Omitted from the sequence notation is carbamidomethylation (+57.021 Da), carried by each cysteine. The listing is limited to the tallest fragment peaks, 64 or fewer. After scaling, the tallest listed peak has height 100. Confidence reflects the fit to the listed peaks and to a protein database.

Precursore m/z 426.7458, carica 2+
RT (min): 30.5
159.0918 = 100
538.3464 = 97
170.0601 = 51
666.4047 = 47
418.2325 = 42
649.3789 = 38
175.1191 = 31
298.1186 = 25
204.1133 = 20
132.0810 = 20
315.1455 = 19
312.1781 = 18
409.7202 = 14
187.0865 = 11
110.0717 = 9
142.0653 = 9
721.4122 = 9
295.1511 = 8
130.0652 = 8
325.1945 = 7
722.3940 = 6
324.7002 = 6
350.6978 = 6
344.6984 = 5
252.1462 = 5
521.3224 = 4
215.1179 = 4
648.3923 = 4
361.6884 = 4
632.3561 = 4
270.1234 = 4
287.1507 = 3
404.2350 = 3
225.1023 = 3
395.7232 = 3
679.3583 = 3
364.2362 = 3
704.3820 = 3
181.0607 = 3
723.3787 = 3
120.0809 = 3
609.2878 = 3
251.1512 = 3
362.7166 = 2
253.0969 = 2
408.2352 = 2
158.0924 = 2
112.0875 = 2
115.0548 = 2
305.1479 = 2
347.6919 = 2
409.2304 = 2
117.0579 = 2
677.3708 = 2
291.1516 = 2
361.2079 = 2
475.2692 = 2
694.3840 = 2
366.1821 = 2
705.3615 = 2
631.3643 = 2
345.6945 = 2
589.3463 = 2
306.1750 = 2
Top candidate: WQLLHR
Conf.: 95%
Other possibilities: nothing close
Explained intensity: 64%
Bonds covered: 4 of 5
From protein: Thrombospondin-3 (THBS3, P49746)
Precursor neutral mass: 851.477 Da
Fragment matches:
m/z 175.1191: y1
m/z 312.1781: y2
m/z 538.3464: y4
m/z 666.4047: y5
m/z 315.1455: b2
m/z 158.0924: y1-NH3
m/z 295.1511: y2-NH3
m/z 408.2352: y3-NH3
m/z 521.3224: y4-NH3
m/z 649.3789: y5-NH3
m/z 325.1945: y5-NH3^2
m/z 298.1186: b2-NH3
m/z 287.1507: a2
m/z 418.2325: precursor-NH3^2
m/z 251.1512: int. LH
m/z 364.2362: int. LLH
m/z 110.0717: imm H
m/z 112.0875: imm R-NH3
m/z 159.0918: imm W

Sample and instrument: The sample analysed here came from Homo sapiens. Digestion was done with trypsin. Method used for fragmentation: HCD.